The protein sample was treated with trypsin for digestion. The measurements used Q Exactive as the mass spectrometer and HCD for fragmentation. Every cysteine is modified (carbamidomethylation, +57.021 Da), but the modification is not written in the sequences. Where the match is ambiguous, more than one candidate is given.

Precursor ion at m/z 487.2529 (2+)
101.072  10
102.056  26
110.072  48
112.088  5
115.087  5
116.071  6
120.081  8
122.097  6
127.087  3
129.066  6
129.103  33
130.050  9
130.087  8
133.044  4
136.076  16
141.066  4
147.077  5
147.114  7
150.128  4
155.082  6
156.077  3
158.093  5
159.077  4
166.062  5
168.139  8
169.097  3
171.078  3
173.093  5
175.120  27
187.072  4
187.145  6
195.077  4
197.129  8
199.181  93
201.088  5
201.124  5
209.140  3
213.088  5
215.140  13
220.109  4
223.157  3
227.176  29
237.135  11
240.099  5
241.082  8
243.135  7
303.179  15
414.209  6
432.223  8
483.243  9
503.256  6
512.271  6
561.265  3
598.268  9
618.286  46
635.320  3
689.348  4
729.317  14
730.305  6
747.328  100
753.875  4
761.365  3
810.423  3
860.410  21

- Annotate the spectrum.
  y1 +R = 175.12, y2 +Q = 303.18, y3 +E = 432.22, y4 +E = 561.27, y5 +G = 618.29, y6 +E = 747.33, y7 +L = 860.41, b2 +LL = 227.18, y1-NH3 = 158.09, y3-H2O = 414.21, y6-H2O = 729.32, y6-NH3 = 730.31, a2 = 199.18, EG-CO internal = 159.08, EG internal = 187.07, LE-CO internal = 215.14, LE internal = 243.14, Imm-Q = 101.07, Imm-E = 102.06, Imm-R-NH3 = 112.09

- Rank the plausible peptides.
  LLEGEEQR [very high]

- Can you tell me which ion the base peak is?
  Identity of m/z 747.328: y6 - the last 6 residues (EGEEQR), charge 1+.

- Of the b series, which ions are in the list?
  b2.

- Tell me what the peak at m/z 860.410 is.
  Assignment for m/z 860.410: y7, i.e. the last 7 residues (LEGEEQR), charge 1+.

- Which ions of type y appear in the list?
  y1, y2, y3, y4, y5, y6 and y7.